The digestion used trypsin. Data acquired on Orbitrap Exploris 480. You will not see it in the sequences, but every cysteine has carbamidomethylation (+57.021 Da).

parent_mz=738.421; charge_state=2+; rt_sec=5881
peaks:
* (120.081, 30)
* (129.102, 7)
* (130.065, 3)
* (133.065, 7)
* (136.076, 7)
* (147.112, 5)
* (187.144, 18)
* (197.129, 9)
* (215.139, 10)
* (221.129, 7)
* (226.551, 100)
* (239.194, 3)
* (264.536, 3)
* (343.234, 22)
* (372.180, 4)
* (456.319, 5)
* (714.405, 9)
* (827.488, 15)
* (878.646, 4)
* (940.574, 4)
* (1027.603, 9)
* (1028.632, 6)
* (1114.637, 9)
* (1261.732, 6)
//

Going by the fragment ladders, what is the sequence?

The precursor is at m/z 738.421, its charge is 2+, and its neutral mass is 1474.827 Da.

From a start of water plus a proton (19.018), the y ions read from the C-terminal end:
y1 147.112: +128.094 = K
y3 343.234: +196.122 = possibly P + V (order not shown)
y4 456.319: +113.085 = L/I
y6 714.405: +258.086 = maybe E + E
y7 827.488: +113.083 = L/I
y8 940.574: +113.086 = L/I
y9 1027.603: +87.029 = S
y10 1114.637: +87.034 = S
Beyond the last y ion, up to the whole peptide (MH+): 361.20 = a stretch of undetermined residues

From these steps alone: {361.20}SSLL{258.086}L{196.122}K. Mass does not tell L from I, so L stands for either.

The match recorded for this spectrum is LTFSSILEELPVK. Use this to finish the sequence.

The gap of 361.20 is LTF, calculated 361.200.
The gap of 258.086 is EE, calculated 258.085.
The gap of 196.122 is PV, calculated 196.121.
Its calculated mass is 1474.828 Da, and the precursor gives 1474.827.

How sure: high, 99%
Explained peaks:
147.112  y1 +K
343.234  y3 +PV
456.319  y4 +L
714.405  y6 +EE
827.488  y7 +L
940.574  y8 +I
1027.603  y9 +S
1114.637  y10 +S
215.139  b2 +LT
129.102  y1-H2O
197.129  b2-H2O
187.144  a2
120.081  imm. F